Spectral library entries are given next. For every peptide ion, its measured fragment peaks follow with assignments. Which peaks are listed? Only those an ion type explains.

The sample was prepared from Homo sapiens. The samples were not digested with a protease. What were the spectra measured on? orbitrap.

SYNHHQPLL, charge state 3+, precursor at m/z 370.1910
84.045/10.9 "imm(Q-NH3)"; 86.097/75.4 "imm(L/I)"; 101.072/14.9 "imm(Q)";
110.072/14.9 "imm(H)"; 132.103/28.7 "y1"; 136.076/8.7 "imm(Y)";
223.108/20.0 "a2"; 266.127/3.4 "internal HQ"; 320.137/4.4 "b5^2";
375.160/2.9 "b6-H2O^2"; 375.652/3.1 "b6-NH3^2"; 502.204/3.5 "b4";
517.227/4.9 "internal NHHQ"; 611.271/8.7 "a5"; 639.263/23.1 "b5";
767.325/100.0 "b6"; 864.374/12.1 "b7"
Reliability: high, 98%

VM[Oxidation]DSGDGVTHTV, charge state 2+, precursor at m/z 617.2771
110.072/65.5 "imm(H)"; 183.114/31.5 "b2-CH4SO"; 219.134/15.5 "y2";
239.114/39.0 "internal TH"; 247.111/74.4 "b2"; 263.070/44.3 "internal M[Oxidation]D";
298.141/14.3 "b3-CH4SO"; 338.182/38.6 "y3-H2O"; 356.194/43.8 "y3";
362.137/27.0 "b3"; 439.233/27.2 "y4-H2O"; 457.243/40.9 "y4";
585.276/18.3 "p-CH4SO^2"; 613.336/34.0 "y6"; 728.360/12.2 "y7";
767.366/17.2 "y8-H2O"; 785.380/41.8 "y8"; 814.358/12.7 "b9-CH4SO";
854.405/29.6 "y9-H2O"; 872.421/47.0 "y9"; 969.430/48.0 "y10-H2O";
987.442/100.0 "y10"
Reliability: high, 99%

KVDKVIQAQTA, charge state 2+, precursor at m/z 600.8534
84.045/27.0 "imm(Q-NH3)"; 84.082/100.0 "imm(K-NH3)"; 86.097/51.4 "imm(L/I)";
101.072/29.0 "imm(Q)"; 173.093/18.8 "y2-H2O"; 191.103/67.0 "y2";
200.104/33.0 "internal QA"; 228.172/10.1 "b2"; 242.150/18.8 "internal IQ";
301.152/26.4 "y3-H2O"; 302.137/11.5 "y3-NH3"; 313.189/10.8 "internal IQA";
343.199/28.3 "b3"; 373.175/11.0 "y4-NH3"; 441.780/10.8 "b8^2";
456.281/11.3 "internal DKVI"; 471.294/17.7 "b4"; 552.352/26.1 "b5-H2O";
570.363/17.3 "b5"; 665.430/10.2 "b6-H2O"; 683.454/27.1 "b6";
794.484/12.4 "b7-NH3"; 811.503/26.5 "b7"; 882.540/39.8 "b8";
1010.602/23.9 "b9"
Reliability: high, 99%